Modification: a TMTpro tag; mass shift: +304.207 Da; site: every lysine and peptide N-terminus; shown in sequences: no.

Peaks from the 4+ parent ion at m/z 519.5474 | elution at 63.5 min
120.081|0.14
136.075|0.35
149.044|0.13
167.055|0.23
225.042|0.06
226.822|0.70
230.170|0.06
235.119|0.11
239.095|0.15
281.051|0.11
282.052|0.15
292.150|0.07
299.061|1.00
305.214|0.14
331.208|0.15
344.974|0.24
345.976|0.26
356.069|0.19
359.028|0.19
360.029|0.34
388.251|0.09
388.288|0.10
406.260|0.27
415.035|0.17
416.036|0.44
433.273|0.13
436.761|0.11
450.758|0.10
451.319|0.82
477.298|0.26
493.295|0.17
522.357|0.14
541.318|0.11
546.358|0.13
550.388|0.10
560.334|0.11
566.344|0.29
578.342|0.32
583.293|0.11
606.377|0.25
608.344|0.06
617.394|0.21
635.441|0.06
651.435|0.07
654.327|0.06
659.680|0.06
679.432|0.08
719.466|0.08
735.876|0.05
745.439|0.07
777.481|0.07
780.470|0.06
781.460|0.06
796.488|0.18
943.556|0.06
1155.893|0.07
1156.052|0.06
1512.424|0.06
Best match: TSLIPHQLNIAHDVGR
Chance of being right: 90%
Chemical formula: C85[13C]7H152N26[15N]2O26 | Calculated monoisotopic mass: 2074.1608 Da | Error: -0.2 ppm | Share of listed intensity explained: 14% | Cleavages seen: 8 of 15 | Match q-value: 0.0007 | Measured neutral mass: 2074.160 Da | Order not shown by the fragments: P5-Q7, L8-I10, H12-D13, V14-R16
Assignments: b1 406.260, b3 606.377, b2 493.295, y3 331.208, intact tag 305.214, b7++ 541.318, y5 583.293, b4 719.466, y5++ 292.150, y6 654.327

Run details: The digestion used trypsin. Acquired on Orbitrap Fusion Lumos.